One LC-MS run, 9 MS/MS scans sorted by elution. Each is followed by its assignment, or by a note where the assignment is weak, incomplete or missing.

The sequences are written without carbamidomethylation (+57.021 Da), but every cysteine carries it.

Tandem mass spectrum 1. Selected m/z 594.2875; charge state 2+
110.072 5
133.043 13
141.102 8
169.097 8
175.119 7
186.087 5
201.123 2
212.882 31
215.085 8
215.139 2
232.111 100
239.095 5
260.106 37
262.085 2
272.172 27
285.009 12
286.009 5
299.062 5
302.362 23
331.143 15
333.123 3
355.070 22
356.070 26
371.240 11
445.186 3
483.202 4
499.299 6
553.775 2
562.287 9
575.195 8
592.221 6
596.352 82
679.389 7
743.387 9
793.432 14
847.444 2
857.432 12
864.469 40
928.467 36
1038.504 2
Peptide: CVANM(ox)PGAVPR (99%)
Molecular formula: C48H82N16O15S2
Monoisotopic mass: 1186.5587 Da
Precursor error: +1.5 ppm
Taxon: Legionella pneumophila
Termini: one end was not made by the enzyme
Assignments: 232.111 a2 | 596.352 y6 | 864.469 y9-CH4SO | 260.106 b2 | 928.467 y9 | 272.172 y2 | 331.143 b3 | 793.432 y8-CH4SO | 133.043 a1 | 857.432 y8 | 371.240 y3 | 743.387 y7 | 562.287 precursor-CH4SO++ | 575.195 b5-NH3 | 175.119 y1 | 679.389 y7-CH4SO | 499.299 y5 | 592.221 b5 | 186.087 int(AN) | 333.123 int(ANM(ox)) | 445.186 b4 | 262.085 int(NM(ox))

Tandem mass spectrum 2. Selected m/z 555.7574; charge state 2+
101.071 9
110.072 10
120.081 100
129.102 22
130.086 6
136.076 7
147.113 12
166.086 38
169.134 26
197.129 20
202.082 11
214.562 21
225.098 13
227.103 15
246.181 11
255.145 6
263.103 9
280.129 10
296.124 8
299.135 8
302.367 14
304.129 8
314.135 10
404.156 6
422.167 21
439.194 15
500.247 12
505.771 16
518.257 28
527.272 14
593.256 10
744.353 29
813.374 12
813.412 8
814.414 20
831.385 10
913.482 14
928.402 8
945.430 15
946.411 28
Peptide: KSSQSPESNF (85%)
Molecular formula: C46H71N13O19
Monoisotopic mass: 1109.4989 Da
Precursor error: +1.2 ppm
Termini: one end was not made by the enzyme
Assignments: 120.081 immonium F | 166.086 y1 | 744.353 b7 | 518.257 b5 | 945.430 b9 | 227.103 int(PE) | 813.374 b8-H2O | 500.247 b5-H2O | 202.082 int(SN) | 831.385 b8 | 314.135 int(SPE) | 593.256 y5 | 280.129 y2 | 101.071 immonium Q | 263.103 y2-NH3 | 928.402 b9-NH3 | 296.124 int(SPE-H2O)

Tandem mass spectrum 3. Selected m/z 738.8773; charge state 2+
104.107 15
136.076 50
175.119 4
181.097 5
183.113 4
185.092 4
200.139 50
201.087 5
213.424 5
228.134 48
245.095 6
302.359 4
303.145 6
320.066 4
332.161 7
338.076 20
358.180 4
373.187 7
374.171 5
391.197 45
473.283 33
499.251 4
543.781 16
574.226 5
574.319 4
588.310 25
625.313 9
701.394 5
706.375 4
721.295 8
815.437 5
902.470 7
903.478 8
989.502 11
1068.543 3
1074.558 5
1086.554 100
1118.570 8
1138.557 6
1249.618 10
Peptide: M(ox)PLSQETVLENAK picked at isotope +1 (45%)
Assignments: 200.139 y2-H2O | 1118.570 y10 | 903.478 y8 | 245.095 b2 | 181.097 b2-CH4SO | 358.180 b3 | 574.319 y5 | 706.375 precursor-CH4SO++

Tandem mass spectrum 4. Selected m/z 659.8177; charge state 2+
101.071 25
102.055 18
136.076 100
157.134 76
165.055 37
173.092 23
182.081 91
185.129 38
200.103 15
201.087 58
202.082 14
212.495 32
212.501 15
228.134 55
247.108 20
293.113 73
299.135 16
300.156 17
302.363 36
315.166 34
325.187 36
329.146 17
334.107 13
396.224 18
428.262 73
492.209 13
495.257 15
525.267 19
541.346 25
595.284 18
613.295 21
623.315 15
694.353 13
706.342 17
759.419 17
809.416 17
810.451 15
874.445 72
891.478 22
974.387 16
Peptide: INSPGGSPVQAEY (90%)
Molecular formula: C57H87N15O21
Monoisotopic mass: 1317.6201 Da
Precursor error: +0.6 ppm
Termini: one end was not made by the enzyme
Assignments: 136.076 immonium Y | 182.081 y1 | 293.113 y2-H2O | 228.134 b2 | 325.187 int(PVQ) | 315.166 b3 | 101.071 immonium Q | 613.295 b7 | 525.267 int(PVQAE) | 595.284 b7-H2O | 102.055 immonium E | 396.224 int(PVQA) | 329.146 int(QAE) | 706.342 y6 | 809.416 b9 | 299.135 int(NSP) | 495.257 int(PGGSPV) | 202.082 int(GGS) | 492.209 y4-H2O

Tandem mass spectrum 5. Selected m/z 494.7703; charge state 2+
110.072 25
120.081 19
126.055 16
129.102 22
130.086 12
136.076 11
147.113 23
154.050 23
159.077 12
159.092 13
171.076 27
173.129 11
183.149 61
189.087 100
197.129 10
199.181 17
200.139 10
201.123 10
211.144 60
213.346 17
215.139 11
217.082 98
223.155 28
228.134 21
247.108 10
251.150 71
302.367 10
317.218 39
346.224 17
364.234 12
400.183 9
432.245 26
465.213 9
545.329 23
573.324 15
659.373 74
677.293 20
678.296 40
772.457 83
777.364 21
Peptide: SEINIDGLK (99%)
Molecular formula: C42H73N11O16
Monoisotopic mass: 987.5237 Da
Precursor error: +2.4 ppm
Termini: one end was not made by the enzyme
Assignments: 189.087 a2 | 217.082 b2 | 772.457 y7 | 659.373 y6 | 317.218 y3 | 432.245 y4 | 147.113 y1 | 545.329 y5 | 129.102 y1-H2O | 228.134 int(IN) | 130.086 y1-NH3 | 200.139 int(IN-CO) | 400.183 int(NIDG)

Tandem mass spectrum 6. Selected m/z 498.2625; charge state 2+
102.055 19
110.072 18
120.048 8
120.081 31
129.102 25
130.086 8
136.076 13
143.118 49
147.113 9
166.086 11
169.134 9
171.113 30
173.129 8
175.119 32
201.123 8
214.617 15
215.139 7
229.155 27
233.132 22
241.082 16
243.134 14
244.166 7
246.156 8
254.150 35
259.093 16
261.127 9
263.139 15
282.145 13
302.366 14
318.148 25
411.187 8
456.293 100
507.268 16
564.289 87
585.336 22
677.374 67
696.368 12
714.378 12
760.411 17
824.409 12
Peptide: GLM(ox)LGGQFR picked at isotope +1 (99%)
Molecular formula: C43H71N13O12S
Monoisotopic mass: 993.5066 Da
Taxon: Legionella pneumophila
Assignments: 564.289 y5 | 677.374 y6 | 143.118 a2 | 254.150 b3-CH4SO | 175.119 y1 | 120.081 immonium F | 171.113 b2 | 318.148 b3 | 760.411 y7-CH4SO | 507.268 y4 | 824.409 y7

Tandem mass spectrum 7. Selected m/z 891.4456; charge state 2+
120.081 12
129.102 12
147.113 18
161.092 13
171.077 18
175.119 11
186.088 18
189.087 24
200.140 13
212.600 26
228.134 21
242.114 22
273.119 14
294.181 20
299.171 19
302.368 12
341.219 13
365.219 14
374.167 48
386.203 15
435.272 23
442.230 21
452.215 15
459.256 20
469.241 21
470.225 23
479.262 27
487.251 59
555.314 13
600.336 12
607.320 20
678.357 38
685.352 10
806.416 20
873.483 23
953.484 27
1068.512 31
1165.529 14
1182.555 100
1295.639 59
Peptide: TSANLINDFQAQNAFK (99%)
Molecular formula: C78H120N22O26
Monoisotopic mass: 1780.8744 Da
Precursor error: +1.3 ppm
Termini: one end was not made by the enzyme
Assignments: 1182.555 y10 | 487.251 b5 | 1295.639 y11 | 374.167 b4 | 678.357 y6 | 1068.512 y9 | 953.484 y8 | 479.262 y4 | 189.087 b2 | 470.225 b5-NH3 | 242.114 b3-H2O | 228.134 int(NL) | 469.241 b5-H2O | 607.320 y5 | 459.256 a5 | 294.181 y2 | 806.416 y7 | 299.171 int(ANL) | 186.088 int(AN) | 171.077 b2-H2O | 147.113 y1 | 386.203 int(SANL) | 365.219 y3 | 1165.529 y10-NH3 | 273.119 int(SAN) | 200.140 int(NL-CO) | 341.219 int(NLI) | 161.092 a2 | 600.336 b6 | 129.102 y1-H2O | 120.081 immonium F

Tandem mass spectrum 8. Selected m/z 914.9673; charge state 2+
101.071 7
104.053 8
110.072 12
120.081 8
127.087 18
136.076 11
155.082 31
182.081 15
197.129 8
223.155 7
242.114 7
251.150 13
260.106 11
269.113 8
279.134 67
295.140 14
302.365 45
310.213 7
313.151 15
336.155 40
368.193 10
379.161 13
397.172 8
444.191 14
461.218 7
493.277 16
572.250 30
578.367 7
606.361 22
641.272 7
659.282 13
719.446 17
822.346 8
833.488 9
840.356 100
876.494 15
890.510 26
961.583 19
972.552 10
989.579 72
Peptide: HIELLLNGVPGSAMQSY (99%)
Molecular formula: C81H129N21O25S
Monoisotopic mass: 1827.9189 Da
Precursor error: +0.6 ppm
Taxon: Legionella pneumophila
Termini: one end was not made by the enzyme
Assignments: 840.356 y8 | 989.579 b9 | 155.082 int(PG) | 572.250 int(PGSAMQ) | 890.510 b8 | 606.361 b5 | 961.583 a9 | 127.087 int(PG-CO) | 719.446 b6 | 493.277 b4 | 182.081 y1 | 313.151 int(PGSA) | 444.191 int(PGSAM) | 379.161 y3-H2O | 251.150 b2 | 110.072 immonium H | 260.106 int(MQ) | 136.076 immonium Y | 368.193 int(NGVP) | 972.552 b9-NH3 | 833.488 b7 | 269.113 y2 | 822.346 y8-H2O | 197.129 int(VP) | 104.053 immonium M | 397.172 y3 | 101.071 immonium Q | 578.367 a5 | 223.155 a2 | 242.114 int(PGS)

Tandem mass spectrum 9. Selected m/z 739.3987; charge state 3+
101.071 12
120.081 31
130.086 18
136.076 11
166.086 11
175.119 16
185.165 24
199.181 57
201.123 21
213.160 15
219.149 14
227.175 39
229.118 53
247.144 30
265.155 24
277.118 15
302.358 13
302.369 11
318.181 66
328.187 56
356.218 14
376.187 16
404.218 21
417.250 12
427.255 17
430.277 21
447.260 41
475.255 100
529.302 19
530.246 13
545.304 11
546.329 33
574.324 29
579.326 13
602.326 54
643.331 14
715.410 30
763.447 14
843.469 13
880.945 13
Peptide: LVDSDLVFEVQQQLGDGVVR (90%)
Molecular formula: C97H158N26O33
Monoisotopic mass: 2215.1485 Da
Precursor error: +11.6 ppm
Assignments: 475.255 int(DLVF) | 328.187 b3 | 602.326 y6 | 120.081 immonium F | 715.410 y7 | 185.165 a2 | 430.277 y4 | 376.187 int(VFE) | 175.119 y1 | 213.160 b2 | 643.331 b6 | 530.246 b5 | 843.469 y8 | 101.071 immonium Q | 545.304 y5

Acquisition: Material from Legionella pneumophila was analysed. Digestion was done with trypsin. These are HCD spectra acquired on Q Exactive.